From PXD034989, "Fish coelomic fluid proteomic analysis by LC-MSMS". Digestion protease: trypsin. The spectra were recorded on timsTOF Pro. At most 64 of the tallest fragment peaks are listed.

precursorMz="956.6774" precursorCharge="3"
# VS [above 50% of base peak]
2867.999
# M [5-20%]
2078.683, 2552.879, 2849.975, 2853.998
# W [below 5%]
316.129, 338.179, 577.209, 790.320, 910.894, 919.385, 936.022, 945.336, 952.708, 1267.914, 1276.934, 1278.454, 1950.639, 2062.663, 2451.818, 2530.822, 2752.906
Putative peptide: WETC(+57.02)NVQDC(+57.02)SEEC(+57.02)M(+15.99)HC(+57.02)SGEDYR (confidence 90%)
Modified residues: carbamidomethylation on C4, carbamidomethylation on C9, carbamidomethylation on C13, oxidation on M14 and carbamidomethylation on C16
Formula: C111H162N34O46S5
Backbone bonds with an ion: 6 of 21
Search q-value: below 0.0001
Neutral mass: 2867.010 Da
Stretches of unproven order: W1-E2, N5-V6, D8-D20, Y21-R22
Fragment ions: precursor at 2867.999, y20 at 2552.879, y16 at 2078.683, y19 at 2451.818, b2 at 316.129, y15 at 1950.639, b20 at 2530.822, y20++ at 1276.934, y2 at 338.179, b6 at 790.320, b4 at 577.209